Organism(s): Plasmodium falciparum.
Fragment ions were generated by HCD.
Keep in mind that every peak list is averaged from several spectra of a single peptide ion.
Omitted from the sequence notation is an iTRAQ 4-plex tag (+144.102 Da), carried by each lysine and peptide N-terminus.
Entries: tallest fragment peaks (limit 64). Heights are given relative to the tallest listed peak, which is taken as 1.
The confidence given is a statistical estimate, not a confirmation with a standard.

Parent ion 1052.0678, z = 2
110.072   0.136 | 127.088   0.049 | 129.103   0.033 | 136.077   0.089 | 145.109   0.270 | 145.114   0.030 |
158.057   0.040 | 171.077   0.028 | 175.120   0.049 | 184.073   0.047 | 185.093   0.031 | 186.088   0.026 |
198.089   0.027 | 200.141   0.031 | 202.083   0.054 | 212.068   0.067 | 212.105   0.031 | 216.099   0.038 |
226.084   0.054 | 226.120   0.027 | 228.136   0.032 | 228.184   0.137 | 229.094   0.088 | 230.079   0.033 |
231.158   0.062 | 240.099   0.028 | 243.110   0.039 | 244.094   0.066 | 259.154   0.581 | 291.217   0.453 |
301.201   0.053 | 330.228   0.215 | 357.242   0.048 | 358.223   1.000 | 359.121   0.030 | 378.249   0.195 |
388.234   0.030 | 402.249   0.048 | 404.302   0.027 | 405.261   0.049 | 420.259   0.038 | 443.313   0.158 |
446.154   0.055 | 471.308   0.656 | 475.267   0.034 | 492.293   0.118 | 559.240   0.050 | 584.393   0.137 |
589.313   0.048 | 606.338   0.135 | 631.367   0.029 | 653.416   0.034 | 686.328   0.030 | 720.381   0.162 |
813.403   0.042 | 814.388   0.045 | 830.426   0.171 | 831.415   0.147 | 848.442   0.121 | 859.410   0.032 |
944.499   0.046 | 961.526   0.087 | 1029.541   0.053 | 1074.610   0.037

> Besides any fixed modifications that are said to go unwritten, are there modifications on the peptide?
No modifications to list.

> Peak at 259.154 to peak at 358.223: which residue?
The step is 99.069; valine (V) has residue mass 99.068 and matches it.

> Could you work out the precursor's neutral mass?
The calculation (m/z − 1.00728) × 2 returns 2102.121 Da.

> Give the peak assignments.
291.217 is y1, 378.249 is y2, 492.293 is y3, 606.338 is y4, 720.381 is y5, 848.442 is y6, 961.526 is y7, 1074.610 is y8, 259.154 is b1, 358.223 is b2, 471.308 is b3, 584.393 is b4, 1029.541 is b8, 475.267 is y3-17, 589.313 is y4-17, 830.426 is y6-18, 831.415 is y6-17, 944.499 is y7-17, 653.416 is b5-18, 231.158 is a1, 330.228 is a2, 443.313 is a3, 184.073 is internal SN-18, 202.083 is internal SN, 216.099 is internal NE-28, 226.084 is internal NE-18, 229.094 is internal NN, 243.110 is internal QN, 244.094 is internal NE, 359.121 is internal NED, 446.154 is internal SNED, 145.109 is whole tag

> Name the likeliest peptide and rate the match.
NVIISNEDIIQNNNSK - 0.99

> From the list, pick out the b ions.
b1, b2, b3, b4 and b8.